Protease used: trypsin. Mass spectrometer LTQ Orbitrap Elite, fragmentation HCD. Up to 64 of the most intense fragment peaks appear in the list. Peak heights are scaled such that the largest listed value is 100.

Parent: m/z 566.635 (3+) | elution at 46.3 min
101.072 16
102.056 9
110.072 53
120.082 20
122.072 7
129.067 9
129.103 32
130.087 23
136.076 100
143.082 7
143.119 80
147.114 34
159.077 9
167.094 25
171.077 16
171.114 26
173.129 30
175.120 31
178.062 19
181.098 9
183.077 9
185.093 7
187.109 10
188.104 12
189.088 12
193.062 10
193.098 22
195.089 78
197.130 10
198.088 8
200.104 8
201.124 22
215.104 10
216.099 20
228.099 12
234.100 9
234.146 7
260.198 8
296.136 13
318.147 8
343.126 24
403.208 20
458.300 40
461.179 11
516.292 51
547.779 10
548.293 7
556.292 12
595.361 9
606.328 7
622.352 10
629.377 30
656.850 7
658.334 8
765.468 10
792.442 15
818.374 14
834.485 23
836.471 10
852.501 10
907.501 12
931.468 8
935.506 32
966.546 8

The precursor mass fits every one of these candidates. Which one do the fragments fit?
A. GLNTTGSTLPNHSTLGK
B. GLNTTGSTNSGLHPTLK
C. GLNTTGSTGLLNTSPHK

Which one? B, GLNTTGSTNSGLHPTLK.

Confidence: firm
Assigned peaks: 147.114 y_1, 260.198 y_2, 458.300 y_4, 595.361 y_5, 765.468 y_7, 852.501 y_8, 966.546 y_9, 606.328 y_12²⁺, 656.850 y_13²⁺, 171.114 b_2, 129.103 y_1-H2O, 130.087 y_1-NH3, 834.485 y_8-H2O, 143.119 a_2, 110.072 immonium H